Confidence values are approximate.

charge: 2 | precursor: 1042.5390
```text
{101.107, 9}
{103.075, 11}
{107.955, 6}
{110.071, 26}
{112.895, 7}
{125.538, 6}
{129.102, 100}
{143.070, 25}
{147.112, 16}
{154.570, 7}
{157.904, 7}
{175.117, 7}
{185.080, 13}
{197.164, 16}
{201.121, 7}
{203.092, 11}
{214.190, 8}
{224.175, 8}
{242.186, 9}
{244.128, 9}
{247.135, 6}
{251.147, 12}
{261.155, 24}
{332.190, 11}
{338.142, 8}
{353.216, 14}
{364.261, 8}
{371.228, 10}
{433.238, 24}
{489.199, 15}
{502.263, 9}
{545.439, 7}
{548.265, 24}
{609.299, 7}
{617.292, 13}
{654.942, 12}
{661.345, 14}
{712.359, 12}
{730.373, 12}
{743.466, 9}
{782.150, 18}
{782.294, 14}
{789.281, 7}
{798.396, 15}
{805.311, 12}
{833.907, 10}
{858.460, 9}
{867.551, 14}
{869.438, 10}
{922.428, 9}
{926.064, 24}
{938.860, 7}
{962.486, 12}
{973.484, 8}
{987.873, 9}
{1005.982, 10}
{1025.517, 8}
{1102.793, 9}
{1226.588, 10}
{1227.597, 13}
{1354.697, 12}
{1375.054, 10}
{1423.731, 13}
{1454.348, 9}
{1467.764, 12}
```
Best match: KLEMDLKDLEAHIDTANK - 0.99
Formula: C89H150N24O31S
Bonds covered: 15 of 17
Observed mass: 2083.063 Da
Stretches of unproven order: K1-L2, L9-E10
What each peak is: y1+ at 147.112; y2+ at 261.155; y3+ at 332.190; y4+ at 433.238; y5+ at 548.265; y6+ at 661.345; y7+ at 798.396; y8+ at 869.438; y11+ at 1226.588; y12+ at 1354.697; y13+ at 1467.764; b2+ at 242.186; b3+ at 371.228; b4+ at 502.263; b5+ at 617.292; b6+ at 730.373; b7+ at 858.460; b8+ at 973.484; b12+ at 1423.731; b12++ at 712.359; y1-H2O+ at 129.102; y2-NH3+ at 244.128; b2-H2O+ at 224.175; b3-H2O+ at 353.216; a1+ at 101.107; a2+ at 214.190; int. HI at 251.147; int. EAH at 338.142; int. LEMD at 489.199; imm(H) at 110.071; y11+ isotope at 1227.597

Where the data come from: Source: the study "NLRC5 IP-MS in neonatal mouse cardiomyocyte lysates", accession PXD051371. The origin of the sample is Mus musculus. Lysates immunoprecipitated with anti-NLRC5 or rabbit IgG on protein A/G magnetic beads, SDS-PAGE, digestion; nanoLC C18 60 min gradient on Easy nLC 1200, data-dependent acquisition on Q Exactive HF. Protein digestion was performed with trypsin. Instrument: Q Exactive HF, HCD.